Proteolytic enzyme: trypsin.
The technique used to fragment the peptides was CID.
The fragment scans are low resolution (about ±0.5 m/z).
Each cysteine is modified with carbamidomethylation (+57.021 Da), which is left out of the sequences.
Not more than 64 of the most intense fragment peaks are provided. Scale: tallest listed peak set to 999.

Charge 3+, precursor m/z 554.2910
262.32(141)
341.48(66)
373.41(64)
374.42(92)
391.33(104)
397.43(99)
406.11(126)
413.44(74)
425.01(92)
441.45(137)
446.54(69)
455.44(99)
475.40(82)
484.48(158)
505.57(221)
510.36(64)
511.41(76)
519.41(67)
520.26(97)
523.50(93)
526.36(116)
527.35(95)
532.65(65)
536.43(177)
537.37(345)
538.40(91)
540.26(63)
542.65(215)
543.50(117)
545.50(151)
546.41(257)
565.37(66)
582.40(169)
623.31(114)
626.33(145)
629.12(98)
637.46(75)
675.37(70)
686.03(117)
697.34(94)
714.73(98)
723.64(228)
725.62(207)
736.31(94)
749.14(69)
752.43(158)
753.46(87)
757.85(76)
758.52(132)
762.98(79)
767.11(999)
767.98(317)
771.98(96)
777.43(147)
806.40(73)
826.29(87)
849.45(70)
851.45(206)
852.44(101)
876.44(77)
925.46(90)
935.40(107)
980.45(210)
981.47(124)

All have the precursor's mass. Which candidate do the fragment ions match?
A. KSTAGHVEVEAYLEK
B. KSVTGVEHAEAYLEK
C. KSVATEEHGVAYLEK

A, that is, KSTAGHVEVEAYLEK. Match counts for b and y ions: 14 for A, 8 for B and 8 for C.

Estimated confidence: confident
Explained peaks: b9^2 455.44 | b10^2 520.26 | y9^2 540.26 | b11-18^2 546.41 | b6-17 565.37 | b6 582.40 | y5 623.31 | y13^2 723.64 | y6 752.43 | y6 13C 753.46 | y14^2 767.11 | y7 851.45 | y7 13C 852.44 | y8 980.45 | y8 13C 981.47